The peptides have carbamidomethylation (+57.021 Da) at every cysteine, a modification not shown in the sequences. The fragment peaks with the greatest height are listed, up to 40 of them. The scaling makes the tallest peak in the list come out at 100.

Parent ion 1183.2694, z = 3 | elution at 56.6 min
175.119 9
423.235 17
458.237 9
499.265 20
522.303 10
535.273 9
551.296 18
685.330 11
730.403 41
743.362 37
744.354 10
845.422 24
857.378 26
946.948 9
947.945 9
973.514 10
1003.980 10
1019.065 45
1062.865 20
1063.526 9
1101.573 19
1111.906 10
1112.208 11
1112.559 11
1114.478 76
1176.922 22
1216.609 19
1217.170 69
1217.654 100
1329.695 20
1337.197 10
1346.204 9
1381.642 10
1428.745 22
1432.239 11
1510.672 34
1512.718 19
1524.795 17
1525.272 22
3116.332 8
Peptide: ITFHGEGDQEPGLEPGDIIIVLDQKDHAVFTR selected as M+1
Chance of being right: 90%
Not ruled out: none found
Modifications: none | Matched intensity: 64% | From protein: DnaJ homolog subfamily A member 1 (DNAJA1, P31689) | Position in protein: 222-253 | Stretches of unproven order: I1-H4, G5-E6, G7-D8, Q9-E10, P11-L13, P15-I18, H27-A28, F30-T31
Interpreted peaks: 1114.478: b10, 1217.170: y22++, 1019.065: y18++, 730.403: y6, 1510.672: b14, 857.378: b8, 845.422: y7, 1428.745: y12, 1176.922: precursor-H2O+++, 1329.695: y11, 499.265: b4, 1101.573: y9, 1216.609: y10, 551.296: y9++, 1524.795: y28++, 423.235: y3, 685.330: b6, 1381.642: b13, 1337.197: y24-NH3++, 522.303: y4, 973.514: y8, 946.948: b18++, 175.119: y1

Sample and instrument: Biological source: Homo sapiens. Digestion: trypsin. Tandem mass spectra were obtained by HCD.